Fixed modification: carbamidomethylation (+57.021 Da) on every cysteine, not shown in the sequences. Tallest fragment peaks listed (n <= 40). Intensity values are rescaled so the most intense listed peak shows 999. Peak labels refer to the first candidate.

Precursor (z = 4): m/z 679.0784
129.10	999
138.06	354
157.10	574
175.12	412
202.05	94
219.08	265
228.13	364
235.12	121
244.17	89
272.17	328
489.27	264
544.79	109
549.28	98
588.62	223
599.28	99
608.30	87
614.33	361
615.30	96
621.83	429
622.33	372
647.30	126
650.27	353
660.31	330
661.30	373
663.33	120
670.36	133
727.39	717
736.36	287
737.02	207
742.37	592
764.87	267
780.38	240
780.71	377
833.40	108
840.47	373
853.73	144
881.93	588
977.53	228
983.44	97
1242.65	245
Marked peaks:
129.10  a2
157.10  b2
175.12  y1
219.08  AM[Oxidation] internal
228.13  b3
235.12  HP internal
489.27  y9++
544.79  y10-NH3++
621.83  y11++
670.36  y6
727.39  y7
736.36  y14++
742.37  y21+++
764.87  y15++
780.38  y22+++
780.71  y22+++ M+1
833.40  y16++
840.47  y8
881.93  y17++
977.53  y9
1242.65  y11
Leading candidate: GVAM[Oxidation]NPVEHPHGGGN[Deamidated]HQHIGHASTVR [85%] / GVAMNPVEH[Oxidation]PHGGGN[Deamidated]HQHIGHASTVR [5%]
The fragments leave the site open.
Mass error: +5.8 ppm
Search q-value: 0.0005
Neutral mass: 2712.284 Da
Residues whose order the peaks leave open: G1-V2, P6-H9, G13-N15, H16-Q17, H21-V25

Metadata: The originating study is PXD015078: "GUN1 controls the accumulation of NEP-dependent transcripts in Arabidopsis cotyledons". Taxon: Arabidopsis thaliana. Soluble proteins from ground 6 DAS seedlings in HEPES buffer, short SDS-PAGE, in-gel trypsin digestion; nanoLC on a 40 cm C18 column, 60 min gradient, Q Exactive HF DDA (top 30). Conditions of this sample: strain: Col-0; genotype: wild type; material: seedlings (cotyledons); treatment: lincomycin; time: 6 days after sowing; extract: soluble protein fraction. Enzyme used for proteolysis: trypsin.